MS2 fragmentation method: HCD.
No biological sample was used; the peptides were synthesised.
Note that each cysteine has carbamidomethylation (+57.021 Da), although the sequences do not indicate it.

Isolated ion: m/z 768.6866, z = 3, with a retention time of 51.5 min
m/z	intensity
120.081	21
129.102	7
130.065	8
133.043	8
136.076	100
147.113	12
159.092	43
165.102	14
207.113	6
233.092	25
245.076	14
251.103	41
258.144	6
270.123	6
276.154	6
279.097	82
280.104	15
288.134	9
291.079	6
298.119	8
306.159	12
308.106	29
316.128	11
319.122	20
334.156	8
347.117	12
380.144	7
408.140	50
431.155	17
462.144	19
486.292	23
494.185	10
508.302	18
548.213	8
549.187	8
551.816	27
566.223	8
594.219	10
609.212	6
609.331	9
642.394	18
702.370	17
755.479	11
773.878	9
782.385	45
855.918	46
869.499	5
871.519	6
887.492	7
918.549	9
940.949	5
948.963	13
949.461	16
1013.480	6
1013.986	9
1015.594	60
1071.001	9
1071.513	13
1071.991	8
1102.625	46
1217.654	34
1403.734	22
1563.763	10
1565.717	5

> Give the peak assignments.
120.081 imm(F), 129.102 y1-H2O, 133.043 imm(C(cam)), 136.076 imm(Y), 147.113 y1, 159.092 imm(W), 245.076 int. DE, 251.103 a2, 258.144 y2-H2O, 276.154 y2, 279.097 b2, 288.134 int. EW-CO, 298.119 int. EW-H2O, 306.159 int. WF-CO, 308.106 int. FC, 316.128 int. EW, 319.122 int. CW-CO, 334.156 int. WF, 347.117 int. CW, 380.144 a3, 408.140 b3, 431.155 int. DEW, 462.144 int. CWD, 486.292 y4, 494.185 int. WFC, 508.302 y8++, 551.816 y9++, 566.223 a4, 594.219 b4, 609.212 int. FCWD, 609.331 y10++, 642.394 y5, 702.370 y11++, 755.479 y6, 773.878 y12-NH3++, 782.385 y12++, 855.918 y13++, 918.549 y7, 948.963 y14++, 949.461 y14++ isotope, 1013.480 y15++, 1013.986 y15++ isotope, 1015.594 y8, 1071.001 y16++, 1102.625 y9, 1217.654 y10, 1403.734 y11, 1563.763 y12

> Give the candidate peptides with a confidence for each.
YDEWFCWDSPYLRPLEK
ID confidence: 99%
Close rivals: nothing close

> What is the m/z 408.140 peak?
The ion at m/z 408.140 is b3, corresponding to the first 3 residues (YDE), charge 1+.

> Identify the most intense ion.
Peak m/z 136.076 -> imm(Y): the immonium ion of tyrosine.